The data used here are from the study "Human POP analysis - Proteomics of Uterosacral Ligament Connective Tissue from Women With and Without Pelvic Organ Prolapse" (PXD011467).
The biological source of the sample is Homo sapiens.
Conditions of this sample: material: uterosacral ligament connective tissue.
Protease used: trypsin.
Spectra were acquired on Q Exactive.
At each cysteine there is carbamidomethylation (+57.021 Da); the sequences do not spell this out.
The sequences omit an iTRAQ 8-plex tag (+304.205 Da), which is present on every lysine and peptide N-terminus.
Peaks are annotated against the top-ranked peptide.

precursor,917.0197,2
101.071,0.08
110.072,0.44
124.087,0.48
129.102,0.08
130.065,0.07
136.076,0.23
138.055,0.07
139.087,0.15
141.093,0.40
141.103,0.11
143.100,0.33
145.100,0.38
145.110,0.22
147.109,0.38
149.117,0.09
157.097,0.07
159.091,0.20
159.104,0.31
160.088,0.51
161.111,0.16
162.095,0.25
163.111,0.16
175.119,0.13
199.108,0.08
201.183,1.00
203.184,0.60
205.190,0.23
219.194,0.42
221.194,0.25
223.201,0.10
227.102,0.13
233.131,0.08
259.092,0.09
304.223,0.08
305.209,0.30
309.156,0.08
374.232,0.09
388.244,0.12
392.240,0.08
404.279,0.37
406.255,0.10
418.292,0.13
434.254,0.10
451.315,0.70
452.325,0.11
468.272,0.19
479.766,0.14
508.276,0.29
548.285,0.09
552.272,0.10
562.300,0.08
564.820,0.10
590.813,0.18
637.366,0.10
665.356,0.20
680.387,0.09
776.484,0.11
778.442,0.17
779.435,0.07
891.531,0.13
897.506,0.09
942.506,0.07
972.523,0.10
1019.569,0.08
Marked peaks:
ion	m/z
imm(Q)	101.07
whole tag	305.21
b1	392.24
y1	451.32
b2	552.27
a3	637.37
b3	665.36
b4	778.44
b5	891.53
y5	942.51
b6	1019.57
Leading candidate: SCLLLQFTDK, probability 90%
Modifications: only the fixed ones | Elemental formula: C68[13C]14H137N19[15N]2O23S | Mass error: -4.3 ppm | Share of listed intensity explained: 15% | Bonds covered: 7 of 9 | Observed mass: 1832.025 Da